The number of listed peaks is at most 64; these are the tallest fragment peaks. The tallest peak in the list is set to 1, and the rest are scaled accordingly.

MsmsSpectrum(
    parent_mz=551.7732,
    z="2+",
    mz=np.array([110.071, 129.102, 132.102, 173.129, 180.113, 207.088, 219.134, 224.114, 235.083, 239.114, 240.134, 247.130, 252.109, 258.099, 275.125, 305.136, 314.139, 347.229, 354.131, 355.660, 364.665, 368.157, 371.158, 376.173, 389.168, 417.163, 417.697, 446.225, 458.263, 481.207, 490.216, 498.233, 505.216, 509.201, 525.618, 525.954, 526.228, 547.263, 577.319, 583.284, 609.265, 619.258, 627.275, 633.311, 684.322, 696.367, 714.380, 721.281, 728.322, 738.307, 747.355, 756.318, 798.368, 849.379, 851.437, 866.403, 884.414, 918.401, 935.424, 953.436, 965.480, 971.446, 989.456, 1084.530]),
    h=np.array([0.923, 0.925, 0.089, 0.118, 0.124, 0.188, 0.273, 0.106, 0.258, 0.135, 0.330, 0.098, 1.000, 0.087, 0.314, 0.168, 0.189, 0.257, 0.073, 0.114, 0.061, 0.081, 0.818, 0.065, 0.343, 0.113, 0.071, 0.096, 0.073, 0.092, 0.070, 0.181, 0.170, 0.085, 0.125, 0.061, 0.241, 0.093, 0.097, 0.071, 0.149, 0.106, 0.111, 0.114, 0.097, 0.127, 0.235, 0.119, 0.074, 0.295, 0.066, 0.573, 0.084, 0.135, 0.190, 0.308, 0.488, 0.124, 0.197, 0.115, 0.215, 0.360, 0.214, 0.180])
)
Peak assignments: 132.10 (y1), 219.13 (y2), 347.23 (y3), 577.32 (y5), 714.38 (y6), 851.44 (y7), 965.48 (y8), 252.11 (b2), 389.17 (b3), 526.23 (b4), 627.28 (b5), 314.14 (b5^2+), 756.32 (b6), 884.41 (b7), 971.45 (b8), 458.26 (y4-H2O), 696.37 (y6-H2O), 235.08 (b2-NH3), 371.16 (b3-H2O), 509.20 (b4-NH3), 609.27 (b5-H2O), 305.14 (b5-H2O^2+), 738.31 (b6-H2O), 866.40 (b7-H2O), 953.44 (b8-H2O), 224.11 (a2), 498.23 (a4), 728.32 (a6), 239.11 (int(HT)), 247.13 (int(HH-CO)), 275.13 (int(HH)), 368.16 (int(HTE)), 376.17 (int(HHT)), 446.23 (int(TEKS)), 490.22 (int(NHHT)), 505.22 (int(HHTE)), 110.07 (imm(H))
Top hit: HNHHTEKSL (confidence 99%)
PTMs: none
Theoretical neutral mass: 1101.5316 Da
Mass error: +0.3 ppm
Intensity explained: 70%
Bonds covered: 8 of 8

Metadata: Sample: Caenorhabditis elegans. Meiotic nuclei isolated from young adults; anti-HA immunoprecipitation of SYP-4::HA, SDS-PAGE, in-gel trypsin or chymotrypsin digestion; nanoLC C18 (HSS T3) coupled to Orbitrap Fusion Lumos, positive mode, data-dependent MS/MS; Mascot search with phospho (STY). Sample conditions: strain: syp-4::ha(ie29); gfp::cosa-1(meIs8); genotype: HA-tagged SYP-4, GFP-tagged COSA-1; material: meiotic nuclei from germline; time: young adult (48 hours after L1); medium: peptone-enriched nematode growth medium with E. coli OP50; treatment: bait: anti-HA antibody (SYP-4::HA); extract: anti-HA immunoprecipitation, in-gel digestion. Digestion enzyme: chymotrypsin.